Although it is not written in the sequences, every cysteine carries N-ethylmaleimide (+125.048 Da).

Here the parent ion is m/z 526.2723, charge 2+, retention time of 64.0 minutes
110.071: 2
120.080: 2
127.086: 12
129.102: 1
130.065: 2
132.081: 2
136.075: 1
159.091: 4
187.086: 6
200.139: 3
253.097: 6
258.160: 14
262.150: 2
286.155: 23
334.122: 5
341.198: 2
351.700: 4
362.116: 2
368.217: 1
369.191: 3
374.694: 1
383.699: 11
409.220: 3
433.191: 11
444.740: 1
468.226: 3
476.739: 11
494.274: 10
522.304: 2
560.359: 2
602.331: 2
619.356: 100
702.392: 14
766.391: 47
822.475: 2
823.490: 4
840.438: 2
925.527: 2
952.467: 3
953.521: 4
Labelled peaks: 262.150 y2 +SR; 409.220 y3 +F; 522.304 y4 +L; 619.356 y5 +P; 766.391 y6 +M(+15.99); 383.699 y6^2+; 952.467 y7 +W; 476.739 y7^2+; 286.155 b2 +VW; 433.191 b3 +M(+15.99); 602.331 y5-NH3; 702.392 y6-CH4SO; 351.700 y6-CH4SO^2+; 374.694 y6-H2O^2+; 444.740 y7-CH4SO^2+; 468.226 y7-NH3^2+; 369.191 b3-CH4SO; 258.160 a2; 494.274 parent-CH4SO^2+; 334.122 internal WM(+15.99); 120.080 imm(F); 159.091 imm(W)
Sequence: VWM(+15.99)PLFSR 0.99
PTMs: oxidation on M3 | Monoisotopic mass: 1050.5321 Da | Cleavages seen: 6 of 7 | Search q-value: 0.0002 | Precursor neutral mass: 1050.530 Da

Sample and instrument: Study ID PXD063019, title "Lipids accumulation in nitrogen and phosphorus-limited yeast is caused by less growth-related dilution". The study covers Yarrowia lipolytica and Rhodotorula toruloides. Recorded for this sample: strain: IFO0880; material: cells; method: label-free data-dependent acquisition, Orbitrap Fusion Lumos. The protein sample was treated with trypsin for digestion. Dissociation method: HCD.